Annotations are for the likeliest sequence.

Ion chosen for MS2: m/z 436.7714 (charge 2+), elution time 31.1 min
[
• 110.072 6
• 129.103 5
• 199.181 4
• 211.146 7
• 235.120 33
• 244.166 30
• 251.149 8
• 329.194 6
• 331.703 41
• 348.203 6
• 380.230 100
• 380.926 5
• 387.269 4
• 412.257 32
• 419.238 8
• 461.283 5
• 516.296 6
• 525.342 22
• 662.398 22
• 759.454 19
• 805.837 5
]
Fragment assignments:
y2: 244.166
y4: 412.257
y5: 525.342
y6: 662.398
y6^2: 331.703
y7: 759.454
y7^2: 380.230
b2: 211.146
b3: 348.203
b4: 461.283
y1-H2O: 129.103
internal PH: 235.120
internal HL: 251.149
internal HLPA: 419.238
internal PHLPA: 516.296
H immonium: 110.072
Hits:
  IPHLPAPK [0.99]
Elemental formula: C42H69N11O9
Monoisotopic mass: 871.5280 Da
Mass error: +0.3 ppm
Bond coverage: 5 of 7
Measured neutral mass: 871.528 Da
Order not fixed by the main ion series: P5-A6, P7-K8

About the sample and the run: The material is from Homo sapiens. Spectra were acquired by HCD fragmentation.